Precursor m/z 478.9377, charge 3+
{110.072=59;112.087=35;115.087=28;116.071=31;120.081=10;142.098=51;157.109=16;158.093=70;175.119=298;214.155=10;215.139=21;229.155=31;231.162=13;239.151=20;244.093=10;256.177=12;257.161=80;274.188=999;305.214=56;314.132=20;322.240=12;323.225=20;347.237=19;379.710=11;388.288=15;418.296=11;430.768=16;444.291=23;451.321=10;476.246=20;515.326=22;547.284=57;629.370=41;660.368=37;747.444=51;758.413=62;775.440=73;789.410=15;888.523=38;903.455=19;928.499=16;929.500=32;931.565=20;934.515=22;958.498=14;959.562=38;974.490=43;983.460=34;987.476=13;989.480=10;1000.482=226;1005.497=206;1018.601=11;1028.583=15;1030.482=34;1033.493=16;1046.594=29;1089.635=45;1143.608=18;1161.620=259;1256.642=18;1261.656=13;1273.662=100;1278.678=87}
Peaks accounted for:
175.119	y1 +R
274.188	y2 +V
476.246	y4 +SD
547.284	y5 +A
660.368	y6 +L
789.410	y7 +E
903.455	y8 +N
974.490	y9 +A
231.162	b1++ +(+304.21)-R
775.440	b4 +ANE
888.523	b5 +L
959.562	b6 +A
1046.594	b7 +S
1161.620	b8 +D
157.109	y1-H2O
158.093	y1-NH3
256.177	y2-H2O
257.161	y2-NH3
515.326	b2-NH3
629.370	b3-NH3
758.413	b4-NH3
379.710	b4-NH3++
1028.583	b7-H2O
1143.608	b8-H2O
747.444	a4
931.565	a6
1018.601	a7
244.093	int NE
112.087	R-NH3 immonium
305.214	whole tag
Rank 1: (+304.21)-RANELASDVR (high, 99%)
Elemental formula: C53[13C]7H104N18[15N]2O20 | Calculated monoisotopic mass: 1433.7911 Da | Matched intensity: 66% | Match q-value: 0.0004 | Protein match: Nebulin-related-anchoring protein (NRAP, Q86VF7) | Location: 254-263 | Organism: Homo sapiens | Precursor neutral mass: 1433.791 Da | Stretches of unproven order: none

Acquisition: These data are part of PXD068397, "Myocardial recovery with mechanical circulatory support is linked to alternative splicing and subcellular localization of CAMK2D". Sample source (organism): Homo sapiens. The protein sample was treated with trypsin for digestion. Instrument used: Q Exactive HF-X. Multiply charged fragments may be listed at their singly charged m/z, since the data were charge-deconvoluted.